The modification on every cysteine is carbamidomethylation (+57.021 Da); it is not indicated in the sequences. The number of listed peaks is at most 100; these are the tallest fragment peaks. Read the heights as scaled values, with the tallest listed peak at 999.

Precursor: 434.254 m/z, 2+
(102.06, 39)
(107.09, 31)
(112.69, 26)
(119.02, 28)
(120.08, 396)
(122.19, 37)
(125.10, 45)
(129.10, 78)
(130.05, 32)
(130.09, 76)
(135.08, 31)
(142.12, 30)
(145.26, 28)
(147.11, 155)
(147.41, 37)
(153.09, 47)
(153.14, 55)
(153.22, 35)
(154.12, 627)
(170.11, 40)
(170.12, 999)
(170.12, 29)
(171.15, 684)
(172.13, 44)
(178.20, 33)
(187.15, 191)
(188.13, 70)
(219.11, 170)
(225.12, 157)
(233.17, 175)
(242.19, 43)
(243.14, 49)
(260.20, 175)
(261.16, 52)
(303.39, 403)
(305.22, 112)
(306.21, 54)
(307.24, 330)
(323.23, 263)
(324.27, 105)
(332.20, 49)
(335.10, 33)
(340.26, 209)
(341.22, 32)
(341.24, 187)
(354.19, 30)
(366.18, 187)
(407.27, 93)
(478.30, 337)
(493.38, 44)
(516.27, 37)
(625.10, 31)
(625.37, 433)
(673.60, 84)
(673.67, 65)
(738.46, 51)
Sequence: [Acetyl]-SLFAFLK - firm, 99%
Modified residues: acetylation on the N-terminus
Intensity explained: 30%
From protein: NADP-retinol dehydrogenase (CG30491;CG30495, Q7JUS1)
Species: Drosophila melanogaster
Neutral mass: 866.493 Da
Explained peaks: 102.06 = a1+; 120.08 = imm(F); 129.10 = y1-H2O+; 130.05 = b1+; 130.09 = y1-NH3+; 147.11 = y1+; 225.12 = b2-H2O+; 242.19 = y2-H2O+; 243.14 = b2+; 260.20 = y2+; 332.20 = internal LFA; 366.18 = internal FAF; 407.27 = y3+; 478.30 = y4+; 625.37 = y5+; 738.46 = y6+

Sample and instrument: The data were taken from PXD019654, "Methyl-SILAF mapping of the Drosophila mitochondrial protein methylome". The sample material stems from Drosophila melanogaster. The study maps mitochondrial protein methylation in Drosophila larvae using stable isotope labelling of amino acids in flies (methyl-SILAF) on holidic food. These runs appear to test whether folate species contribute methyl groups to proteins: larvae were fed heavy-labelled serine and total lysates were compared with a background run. Peptides were produced with trypsin as the protease. Fragmentation: HCD.